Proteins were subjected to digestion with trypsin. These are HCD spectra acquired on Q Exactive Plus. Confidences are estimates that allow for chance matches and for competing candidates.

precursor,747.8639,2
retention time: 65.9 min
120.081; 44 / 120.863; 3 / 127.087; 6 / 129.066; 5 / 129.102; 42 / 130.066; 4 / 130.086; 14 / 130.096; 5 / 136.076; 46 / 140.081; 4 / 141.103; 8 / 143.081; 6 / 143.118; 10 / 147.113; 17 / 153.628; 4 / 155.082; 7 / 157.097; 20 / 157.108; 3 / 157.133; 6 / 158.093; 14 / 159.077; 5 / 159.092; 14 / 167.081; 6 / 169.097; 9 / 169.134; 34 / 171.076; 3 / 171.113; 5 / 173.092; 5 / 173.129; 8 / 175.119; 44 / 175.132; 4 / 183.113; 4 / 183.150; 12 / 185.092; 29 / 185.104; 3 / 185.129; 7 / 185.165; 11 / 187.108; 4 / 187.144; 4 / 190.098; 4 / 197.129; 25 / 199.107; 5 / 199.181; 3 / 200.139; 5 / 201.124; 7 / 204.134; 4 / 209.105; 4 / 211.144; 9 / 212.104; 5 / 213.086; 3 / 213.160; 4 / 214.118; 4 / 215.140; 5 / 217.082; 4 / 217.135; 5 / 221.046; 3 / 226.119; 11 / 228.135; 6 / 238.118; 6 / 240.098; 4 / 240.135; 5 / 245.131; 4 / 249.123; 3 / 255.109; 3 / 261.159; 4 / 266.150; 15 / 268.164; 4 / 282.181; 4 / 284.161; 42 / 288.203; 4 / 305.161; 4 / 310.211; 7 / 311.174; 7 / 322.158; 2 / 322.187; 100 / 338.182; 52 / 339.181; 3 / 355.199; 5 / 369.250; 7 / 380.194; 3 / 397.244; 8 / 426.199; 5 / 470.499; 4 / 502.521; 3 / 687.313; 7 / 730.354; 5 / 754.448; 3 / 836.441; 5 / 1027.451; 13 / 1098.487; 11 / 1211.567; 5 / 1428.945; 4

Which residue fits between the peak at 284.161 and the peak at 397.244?
The gap amounts to 113.083; the matching residue is leucine or isoleucine (L/I) at residue mass 113.084.

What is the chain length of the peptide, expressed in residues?
13 residues in total.

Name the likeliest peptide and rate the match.
SPVIAPQDSFDYR, probability 99%

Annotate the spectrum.
120.081 is imm(F) | 136.076 is imm(Y) | 157.097 is a2+ | 157.108 is y1-H2O+ | 158.093 is y1-NH3+ | 167.081 is b2-H2O+ | 175.119 is y1+ | 185.092 is b2+ | 266.150 is b3-H2O+ | 282.181 is internal IAP | 284.161 is b3+ | 310.211 is internal PVI | 338.182 is y2+ | 369.250 is a4+ | 397.244 is b4+ | 687.313 is y5+ | 1027.451 is y8+ | 1098.487 is y9+ | 1211.567 is y10+

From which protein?
Flagellar motor protein MotB (E4Q23_15855, A0ABX1U095, Candidatus Accumulibacter), residues 399 to 411; number of other genes with the same peptide: 1.

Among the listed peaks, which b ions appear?
b2, b3 and b4.

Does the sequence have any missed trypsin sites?
No missed cleavages.

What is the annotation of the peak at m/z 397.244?
m/z 397.244 is identified as b4+, representing the first 4 residues (SPVI), charge 1+.